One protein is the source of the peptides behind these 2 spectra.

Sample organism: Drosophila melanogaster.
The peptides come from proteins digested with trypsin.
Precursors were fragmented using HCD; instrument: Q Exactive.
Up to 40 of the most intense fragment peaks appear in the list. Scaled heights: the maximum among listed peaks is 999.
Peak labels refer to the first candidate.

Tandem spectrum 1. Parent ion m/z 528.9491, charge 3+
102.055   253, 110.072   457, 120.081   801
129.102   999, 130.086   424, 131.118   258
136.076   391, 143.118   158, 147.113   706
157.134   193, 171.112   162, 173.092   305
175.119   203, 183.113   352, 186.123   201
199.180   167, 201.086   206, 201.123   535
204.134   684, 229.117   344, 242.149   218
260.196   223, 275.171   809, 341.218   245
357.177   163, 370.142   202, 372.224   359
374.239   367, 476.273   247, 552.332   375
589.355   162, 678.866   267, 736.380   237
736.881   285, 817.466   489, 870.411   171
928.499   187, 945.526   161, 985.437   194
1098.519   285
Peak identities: y1 +K = 147.113; y2 +G = 204.134; y3 +A = 275.171; y4 +V = 374.239; y12++ = 678.866; y13++ +D = 736.380; b2 +LD = 229.117; b9 = 1098.519; y1-H2O = 129.102; y1-NH3 = 130.086; y2-H2O = 186.123; a2 = 201.123; IVAG internal = 341.218; immonium E = 102.055; y13++ iso1 = 736.881
Proposed peptides:
* LDDSVREPWIVAGK [99%]

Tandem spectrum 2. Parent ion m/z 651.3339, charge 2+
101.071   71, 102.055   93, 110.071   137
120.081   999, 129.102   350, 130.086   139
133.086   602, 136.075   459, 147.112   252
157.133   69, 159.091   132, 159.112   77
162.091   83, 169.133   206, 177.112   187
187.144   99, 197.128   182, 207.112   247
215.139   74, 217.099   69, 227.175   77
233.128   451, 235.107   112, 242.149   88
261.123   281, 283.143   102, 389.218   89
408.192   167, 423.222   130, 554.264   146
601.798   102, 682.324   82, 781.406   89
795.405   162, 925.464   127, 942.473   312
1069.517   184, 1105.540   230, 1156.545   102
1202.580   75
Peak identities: y1 +K = 147.112; y3 +FE = 423.222; y4 +M = 554.264; y5 +Q = 682.324; y6 +L = 795.405; y7 +F = 942.473; y8 +Y = 1105.540; y9 +P = 1202.580; y9++ = 601.798; b2 +VP = 197.128; y1-H2O = 129.102; y1-NH3 = 130.086; a2 = 169.133; PY-CO internal = 233.128; LQ internal = 242.149; PY internal = 261.123; FLQ internal = 389.218; PYF internal = 408.192; immonium Q = 101.071; immonium E = 102.055; immonium F = 120.081; immonium Y = 136.075
Proposed peptides:
* VPYFLQMFEK [99%]

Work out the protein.
SD06626p (Chro, Q8T9D1).

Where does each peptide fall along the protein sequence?
LDDSVREPWIVAGK (102-115), VPYFLQMFEK (263-272).

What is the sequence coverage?
The covered part amounts to 24 of 926 residues (3%).